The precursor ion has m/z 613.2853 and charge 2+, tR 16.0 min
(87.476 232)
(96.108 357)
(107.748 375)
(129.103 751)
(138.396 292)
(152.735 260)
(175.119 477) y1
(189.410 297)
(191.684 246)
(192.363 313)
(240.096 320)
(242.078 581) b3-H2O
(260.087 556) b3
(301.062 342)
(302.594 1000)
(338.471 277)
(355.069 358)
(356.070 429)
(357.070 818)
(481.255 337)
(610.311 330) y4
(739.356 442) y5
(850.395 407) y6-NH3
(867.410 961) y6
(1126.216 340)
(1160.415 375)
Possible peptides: {"DSGVQEC[Carbamidomethyl]FKR": 0.99}
Formula: C50H80N16O18S
Calculated mass: 1224.5557 Da
Precursor error: +0.3 ppm
Matched intensity: 33%
Source protein: Guanine nucleotide-binding protein subunit alpha (ASPBRDRAFT_509360, A0A1L9UPM5)
Organism: Aspergillus brasiliensis
Neutral mass: 1224.556 Da

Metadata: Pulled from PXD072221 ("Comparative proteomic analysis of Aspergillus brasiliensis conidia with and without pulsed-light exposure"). The origin of the sample is Aspergillus brasiliensis CBS 101740. Experimental condition: strain: CBS 101740; material: conidia; treatment: untreated control; dose: 0 J/cm2. The protease here was trypsin. Mass spectrometer used: Q Exactive HF.